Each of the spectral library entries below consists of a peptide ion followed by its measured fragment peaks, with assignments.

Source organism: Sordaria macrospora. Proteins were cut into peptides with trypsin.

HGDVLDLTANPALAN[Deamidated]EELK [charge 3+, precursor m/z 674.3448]
  141.102 | 11 = internal-PA-CO
  147.113 | 9 = y1
  166.086 | 6
  169.097 | 16 = internal-PA
  173.093 | 4 = internal-TA
  185.165 | 3
  186.087 | 3 = internal-AN
  187.143 | 3 = internal-LT-CO
  196.750 | 4
  197.128 | 6 = internal-LT-H2O
  201.123 | 5 = internal-LD-CO
  212.103 | 3 = internal-NP
  215.139 | 7 = internal-LT
  217.081 | 2
  229.118 | 7 = internal-LD
  246.128 | 3
  249.088 | 4
  260.196 | 10 = y2
  282.180 | 8 = internal-PAL
  283.141 | 3 = internal-ANP
  287.135 | 6 = internal-TAN
  310.114 | 5 = b3
  312.154 | 9
  353.218 | 2 = internal-PALA
  371.227 | 4 = y3-H2O
  374.119 | 6 = internal-N[Deamidated]EE
  389.237 | 4 = y3
  409.182 | 18 = b4
  412.227 | 4
  417.710 | 4
  430.237 | 2
  445.156 | 2 = internal-AN[Deamidated]EE
  493.767 | 4
  518.282 | 30 = y4
  522.266 | 21 = b5
  594.296 | 3
  598.285 | 2
  619.283 | 4 = b6-H2O
  633.308 | 38 = y5
  637.293 | 72 = b6
  686.347 | 2
  704.346 | 50 = y6
  722.377 | 7 = a7
  726.326 | 3
  750.377 | 45 = b7
  817.428 | 50 = y7
  823.444 | 2
  833.418 | 56 = b8-H2O
  851.420 | 25 = b8
  888.466 | 22 = y8
  889.457 | 10
  894.474 | 2
  904.444 | 32 = b9-H2O
  922.469 | 15 = b9
  923.457 | 10
  968.506 | 3
  985.516 | 100 = y9
  991.507 | 4
  1019.503 | 2
  1036.507 | 30 = b10
  1038.497 | 3
  1065.506 | 4
  1099.550 | 7
  1887.240 | 3
Confidence: 0.99

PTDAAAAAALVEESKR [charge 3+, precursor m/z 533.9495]
  120.081 | 32
  129.102 | 11
  143.082 | 5 = internal-AA
  147.113 | 5
  169.097 | 3
  171.112 | 20 = a2
  173.129 | 5
  175.119 | 18 = y1
  185.165 | 5
  187.071 | 4 = internal-DA
  196.735 | 4
  199.107 | 10 = b2
  201.124 | 4
  214.119 | 8 = internal-AAA
  235.107 | 8
  240.134 | 4
  258.108 | 10 = internal-DAA
  263.103 | 7
  275.208 | 4
  285.155 | 9 = internal-AAAA
  288.119 | 6 = internal-TDA
  296.068 | 14
  296.125 | 5 = b3-H2O
  299.644 | 3
  301.805 | 6
  304.041 | 4
  314.086 | 8
  314.134 | 17 = b3
  315.663 | 3 = y5-H2O 2+
  329.145 | 7 = internal-DAAA
  356.191 | 7
  370.681 | 5
  374.202 | 5 = y6 2+
  385.170 | 12 = b4
  390.245 | 16 = y3
  400.182 | 7
  425.107 | 6
  427.229 | 4
  430.193 | 3
  433.188 | 4
  456.209 | 12 = b5
  471.219 | 6
  509.232 | 5 = b6-H2O
  519.289 | 27 = y4
  527.245 | 20 = b6
  542.255 | 5
  574.352 | 6
  580.271 | 8 = b7-H2O
  598.282 | 32 = b7
  630.320 | 7 = y5-H2O
  648.332 | 89 = y5
  651.307 | 7 = b8-H2O
  669.320 | 50 = b8
  705.400 | 3
  722.344 | 8 = b9-H2O
  740.355 | 31 = b9
  747.398 | 100 = y6
  853.441 | 4 = b10
  860.483 | 47 = y7
  931.519 | 54 = y8
  948.469 | 5
  1002.556 | 38 = y9
  1073.594 | 32 = y10
  1144.630 | 15 = y11
Confidence: 0.99

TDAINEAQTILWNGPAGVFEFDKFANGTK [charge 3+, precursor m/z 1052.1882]
  216.093 | 6
  217.082 | 51 = b2
  244.093 | 14 = internal-NE
  288.118 | 100 = b3
  305.183 | 10 = y3
  313.186 | 20
  315.129 | 11 = internal-NEA
  325.187 | 5 = internal-PAGV
  355.197 | 8
  373.208 | 19 = a4
  401.204 | 10 = b4
  412.253 | 8
  419.225 | 18 = y4
  428.214 | 7 = internal-AINE
  490.262 | 11 = y5
  498.219 | 7 = b5-NH3
  627.268 | 10 = b6-NH3
  637.331 | 16 = y6
  639.312 | 9
  644.287 | 16 = b6
  697.299 | 5
  715.324 | 7 = b7
  747.435 | 7
  765.426 | 23 = y7
  766.418 | 11
  843.414 | 6
  879.420 | 5
  880.450 | 16 = y8
  899.946 | 14 = y17 2+
  900.436 | 21
  926.418 | 12 = b9-H2O
  1027.518 | 14 = y9
  1028.506 | 10
  1039.514 | 5 = b10-H2O
  1040.502 | 7 = b10-NH3
  1106.572 | 14
  1156.572 | 33 = y10
  1212.618 | 12
  1221.110 | 12
  1256.637 | 19
  1303.633 | 65 = y11
  1326.763 | 6
  1327.784 | 16
  1328.773 | 46
  1369.660 | 7
  1402.685 | 16 = y12
  1457.817 | 7
  1459.710 | 30 = y13
  1620.878 | 15
  1627.808 | 56 = y15
  1684.835 | 71 = y16
  1691.910 | 11
  1781.807 | 15
  1790.961 | 6
  1798.872 | 36 = y17
  1967.929 | 22 = y18-NH3
  1983.973 | 13
  1984.934 | 83 = y18
  2081.006 | 5 = y19-NH3
  2097.020 | 5
  2098.043 | 83 = y19
  2493.228 | 12 = y23-H2O
  2640.284 | 15 = y24
  2754.328 | 32 = y25
Confidence: 0.99

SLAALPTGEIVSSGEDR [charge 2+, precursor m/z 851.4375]
  173.128 | 4 = a2
  175.119 | 3 = y1
  199.109 | 1 = internal-PT
  201.123 | 6 = b2
  211.144 | 1 = internal-LP
  254.150 | 4 = b3-H2O
  256.165 | 2 = internal-LAA
  269.187 | 1
  272.160 | 19 = b3
  290.147 | 1 = y2
  298.176 | 1
  315.202 | 3 = a4
  325.187 | 10 = b4-H2O
  340.223 | 2
  343.197 | 22 = b4
  367.237 | 1
  385.174 | 2 = internal-PTGE
  385.246 | 1
  410.276 | 2
  411.259 | 3
  428.286 | 4 = a5
  438.270 | 3 = b5-H2O
  456.280 | 3 = b5
  498.254 | 2 = internal-PTGEI
  563.244 | 2 = y5
  597.324 | 2 = internal-PTGEIV
  623.798 | 9 = y12 2+
  650.271 | 5 = y6
  680.339 | 2 = y13 2+
  749.346 | 5 = y7
  862.428 | 4 = y8
  915.449 | 1
  991.472 | 1 = y9
  1048.492 | 5 = y10
  1072.477 | 2
  1149.535 | 5 = y11
  1228.576 | 5 = y12-H2O
  1246.587 | 100 = y12
  1359.673 | 7 = y13
  1430.700 | 2 = y14
  1501.753 | 1 = y15
Confidence: 0.99